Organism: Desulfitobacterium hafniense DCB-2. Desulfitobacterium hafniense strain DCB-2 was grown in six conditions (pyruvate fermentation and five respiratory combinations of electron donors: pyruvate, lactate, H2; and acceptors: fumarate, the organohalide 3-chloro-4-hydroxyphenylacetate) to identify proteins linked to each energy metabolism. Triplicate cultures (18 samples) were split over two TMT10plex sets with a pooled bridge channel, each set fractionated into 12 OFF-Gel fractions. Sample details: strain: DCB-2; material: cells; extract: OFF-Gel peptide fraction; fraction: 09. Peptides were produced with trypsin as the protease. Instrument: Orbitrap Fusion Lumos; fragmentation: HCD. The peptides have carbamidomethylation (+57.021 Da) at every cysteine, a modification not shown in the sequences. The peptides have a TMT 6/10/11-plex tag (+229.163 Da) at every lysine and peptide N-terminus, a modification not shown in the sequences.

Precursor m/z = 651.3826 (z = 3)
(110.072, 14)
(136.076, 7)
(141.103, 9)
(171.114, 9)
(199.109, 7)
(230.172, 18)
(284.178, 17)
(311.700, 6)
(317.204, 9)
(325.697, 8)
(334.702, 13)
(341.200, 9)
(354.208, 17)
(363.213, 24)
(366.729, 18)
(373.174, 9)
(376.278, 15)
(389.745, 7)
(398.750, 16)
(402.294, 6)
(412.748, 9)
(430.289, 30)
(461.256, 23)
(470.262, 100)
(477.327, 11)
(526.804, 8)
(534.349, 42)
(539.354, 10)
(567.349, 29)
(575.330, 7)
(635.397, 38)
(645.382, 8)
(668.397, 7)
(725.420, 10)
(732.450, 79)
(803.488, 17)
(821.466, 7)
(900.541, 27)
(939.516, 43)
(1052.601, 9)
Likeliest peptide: SLHTGVDLPAPTGTK (high)
PTMs: only the fixed ones
Chemical formula: C81[13C]8H148N20[15N]2O26
Calculated mass: 1951.1144 Da
Mass error: +5.9 ppm
Intensity explained: 92%
Bonds covered: 14 of 14
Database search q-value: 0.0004
Protein match: Peptidase M23 (Dhaf_4740, B8FYY3)
Location: 277-291
Organism: Desulfitobacterium hafniense
Residues the ladder does not order: none
Marked peaks: 376.278 = y1; 477.327 = y2; 534.349 = y3; 635.397 = y4; 732.450 = y5; 366.729 = y5(2+); 803.488 = y6; 900.541 = y7; 317.204 = b1; 430.289 = b2; 567.349 = b3; 284.178 = b3(2+); 668.397 = b4; 334.702 = b4(2+); 725.420 = b5; 363.213 = b5(2+); 412.748 = b6(2+); 939.516 = b7; 470.262 = b7(2+); 1052.601 = b8; 526.804 = b8(2+); 575.330 = b9(2+); 325.697 = b4-H2O(2+); 354.208 = b5-H2O(2+); 461.256 = b7-H2O(2+); 402.294 = a2; 539.354 = a3; 645.382 = precursor-H2O(3+); 171.114 = int(PT-CO); 199.109 = int(PT); 373.174 = int(TGVD); 110.072 = immonium H; 230.172 = tag ion